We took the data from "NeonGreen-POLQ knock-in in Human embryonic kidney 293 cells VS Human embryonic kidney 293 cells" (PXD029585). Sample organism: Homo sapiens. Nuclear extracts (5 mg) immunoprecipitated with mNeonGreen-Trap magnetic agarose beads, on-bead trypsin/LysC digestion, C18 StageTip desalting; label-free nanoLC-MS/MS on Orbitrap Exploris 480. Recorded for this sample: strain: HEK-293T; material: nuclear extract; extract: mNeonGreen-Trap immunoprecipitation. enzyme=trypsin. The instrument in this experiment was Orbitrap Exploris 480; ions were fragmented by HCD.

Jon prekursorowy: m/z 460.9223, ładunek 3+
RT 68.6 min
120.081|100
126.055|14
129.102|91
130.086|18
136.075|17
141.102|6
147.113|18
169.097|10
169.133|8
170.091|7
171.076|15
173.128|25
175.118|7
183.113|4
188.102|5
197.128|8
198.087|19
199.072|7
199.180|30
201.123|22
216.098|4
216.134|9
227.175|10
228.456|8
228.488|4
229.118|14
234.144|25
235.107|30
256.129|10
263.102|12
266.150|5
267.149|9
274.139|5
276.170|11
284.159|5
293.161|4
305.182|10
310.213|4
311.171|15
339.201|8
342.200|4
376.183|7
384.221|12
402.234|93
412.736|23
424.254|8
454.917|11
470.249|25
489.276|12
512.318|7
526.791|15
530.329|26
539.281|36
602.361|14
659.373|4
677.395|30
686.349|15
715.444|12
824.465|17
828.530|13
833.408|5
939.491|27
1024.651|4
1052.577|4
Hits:
1. QSIIDFFKPASK (prob. 99%)
PTMs: none | Chemical formula: C65H101N15O18 | Protein: SMC5-SMC6 complex localization factor protein 2 (SLF2, Q8IX21) | Precursor neutral mass: 1379.745 Da | Stretches of unproven order: Q1-S2
Assignments: 120.081 (immonium F), 129.102 (y1-H2O), 130.086 (y1-NH3), 141.102 (int(PA-CO)), 147.113 (y1), 169.097 (int(PA)), 173.128 (int(SI-CO)), 183.113 (int(SI-H2O)), 188.102 (a2), 198.087 (b2-H2O), 199.072 (b2-NH3), 199.180 (int(II-CO)), 201.123 (int(SI)), 216.098 (b2), 216.134 (y2-H2O), 227.175 (int(II)), 229.118 (int(ID)), 234.144 (y2), 235.107 (int(DF-CO)), 256.129 (int(PAS)), 263.102 (int(DF)), 276.170 (int(FK)), 305.182 (y3), 311.171 (b3-H2O), 339.201 (y6²⁺), 342.200 (int(IID)), 376.183 (int(IDF)), 384.221 (y4-H2O), 402.234 (y4), 412.736 (y7²⁺), 424.254 (b4-H2O), 454.917 (p-H2O³⁺), 470.249 (y8²⁺), 512.318 (y5-H2O), 526.791 (y9²⁺), 530.329 (y5), 539.281 (b5-H2O), 677.395 (y6), 686.349 (b6-H2O), 824.465 (y7), 939.491 (y8), 1052.577 (y9)